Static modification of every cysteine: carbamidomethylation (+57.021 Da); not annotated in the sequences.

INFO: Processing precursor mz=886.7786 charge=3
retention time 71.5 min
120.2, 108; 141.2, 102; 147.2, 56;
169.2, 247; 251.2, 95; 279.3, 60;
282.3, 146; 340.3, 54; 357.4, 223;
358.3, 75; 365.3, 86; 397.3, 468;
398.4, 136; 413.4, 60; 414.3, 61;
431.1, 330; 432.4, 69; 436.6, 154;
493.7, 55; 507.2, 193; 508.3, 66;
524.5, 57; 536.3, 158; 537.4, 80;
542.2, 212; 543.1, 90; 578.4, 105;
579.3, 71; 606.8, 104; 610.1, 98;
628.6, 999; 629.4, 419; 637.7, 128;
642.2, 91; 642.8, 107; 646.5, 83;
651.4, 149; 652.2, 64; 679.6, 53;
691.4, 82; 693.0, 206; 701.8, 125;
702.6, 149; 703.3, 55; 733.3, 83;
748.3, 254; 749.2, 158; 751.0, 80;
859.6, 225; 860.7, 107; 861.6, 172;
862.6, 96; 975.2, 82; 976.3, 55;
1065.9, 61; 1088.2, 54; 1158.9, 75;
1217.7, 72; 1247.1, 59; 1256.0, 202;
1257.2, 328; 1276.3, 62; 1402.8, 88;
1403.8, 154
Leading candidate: DYTRPDLPSGDGQPALDPAIAAAFAK as its M+1 isotope
Assignment confidence: 85%
Theoretical neutral mass: 2656.3133 Da
Explained intensity: 42%
What each peak is:
120.2, 108 imm. F; 141.2, 102 ?; 147.2, 56 y1;
169.2, 247 ?; 251.2, 95 a2; 279.3, 60 b2;
282.3, 146 ?; 340.3, 54 ?; 357.4, 223 ?;
358.3, 75 ?; 365.3, 86 y3; 397.3, 468 ?;
398.4, 136 ?; 413.4, 60 ?; 414.3, 61 ?;
431.1, 330 ?; 432.4, 69 ?; 436.6, 154 y4;
493.7, 55 ?; 507.2, 193 y5; 508.3, 66 y5 M+1;
524.5, 57 ?; 536.3, 158 b4; 537.4, 80 ?;
542.2, 212 ?; 543.1, 90 ?; 578.4, 105 y6;
579.3, 71 ?; 606.8, 104 ?; 610.1, 98 ?;
628.6, 999 y13^2; 629.4, 419 ?; 637.7, 128 ?;
642.2, 91 ?; 642.8, 107 ?; 646.5, 83 ?;
651.4, 149 ?; 652.2, 64 ?; 679.6, 53 ?;
691.4, 82 y7; 693.0, 206 ?; 701.8, 125 b13^2;
702.6, 149 ?; 703.3, 55 ?; 733.3, 83 ?;
748.3, 254 b6; 749.2, 158 b6 M+1; 751.0, 80 ?;
859.6, 225 y9; 860.7, 107 y9 M+1; 861.6, 172 b7;
862.6, 96 b7 M+1; 975.2, 82 b19-18^2; 976.3, 55 ?;
1065.9, 61 ?; 1088.2, 54 ?; 1158.9, 75 y12;
1217.7, 72 b11; 1247.1, 59 ?; 1256.0, 202 y13 or b25^2;
1257.2, 328 ?; 1276.3, 62 ?; 1402.8, 88 b13;
1403.8, 154 ?

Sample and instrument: Species in the dataset: Homo sapiens and Mus musculus. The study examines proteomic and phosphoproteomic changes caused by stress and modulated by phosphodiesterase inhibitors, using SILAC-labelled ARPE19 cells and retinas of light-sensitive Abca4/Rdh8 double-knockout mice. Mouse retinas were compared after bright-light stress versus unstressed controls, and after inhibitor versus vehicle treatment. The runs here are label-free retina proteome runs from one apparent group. Sample conditions: genotype: Abca4-/-Rdh8-/- double knockout; material: retina. Protease for the digest: trypsin. The measurements used Orbitrap Fusion Lumos as the mass spectrometer and HCD for fragmentation. Expect fragment mass errors of up to 0.5 m/z.